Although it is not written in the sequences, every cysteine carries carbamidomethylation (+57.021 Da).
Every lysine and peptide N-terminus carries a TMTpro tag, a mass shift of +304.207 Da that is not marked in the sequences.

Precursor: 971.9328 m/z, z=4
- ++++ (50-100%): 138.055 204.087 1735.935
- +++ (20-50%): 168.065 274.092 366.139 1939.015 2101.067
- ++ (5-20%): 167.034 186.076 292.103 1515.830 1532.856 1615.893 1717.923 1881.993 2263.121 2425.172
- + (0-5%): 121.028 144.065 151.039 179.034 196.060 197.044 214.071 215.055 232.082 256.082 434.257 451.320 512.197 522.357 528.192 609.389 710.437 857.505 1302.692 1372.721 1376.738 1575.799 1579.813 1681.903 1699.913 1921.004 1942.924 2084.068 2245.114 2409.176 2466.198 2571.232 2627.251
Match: EQN[Glycan:HexNAc4Hex5Fuc1NeuAc2]FTSAK at M+1 [high]
Modifications: an N-glycan of composition HexNAc4Hex5Fuc1NeuAc2 on N3
Elemental formula: C145[13C]14H257N19[15N]4O86
Calculated monoisotopic mass: 3882.6795 Da
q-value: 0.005
Source protein: Leukocyte surface antigen CD47 (Cd47, P97829)
Protein positions: 78-85
Assigned peaks:
HexNAc fragment	138.055
HexNAc fragment	144.065
HexNAc-2H2O	168.065
HexNAc-H2O	186.076
HexNAc	204.087
NeuAc-H2O	274.092
NeuAc	292.103
HexHexNAc	366.139
b1	434.257
y1	451.320
HexHexNAcFuc	512.197
y2	522.357
Hex2HexNAc	528.192
y3	609.389
y4	710.437
y5	857.505
Y0	1532.856
Y1	1735.935
Y1+Fuc	1881.993
Y2	1939.015
Y3	2101.067
Y4	2263.121
Y5	2425.172

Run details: This sample is of Rattus norvegicus origin. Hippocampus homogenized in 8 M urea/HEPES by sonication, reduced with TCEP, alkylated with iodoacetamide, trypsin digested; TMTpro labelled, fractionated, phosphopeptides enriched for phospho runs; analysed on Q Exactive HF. Conditions of this sample: material: hippocampus; time: young adult (8 weeks old at start); tmt mix: ethanol gavage and water gavage rats; fraction: 18. The digesting enzyme was trypsin. Instrument: Q Exactive HF.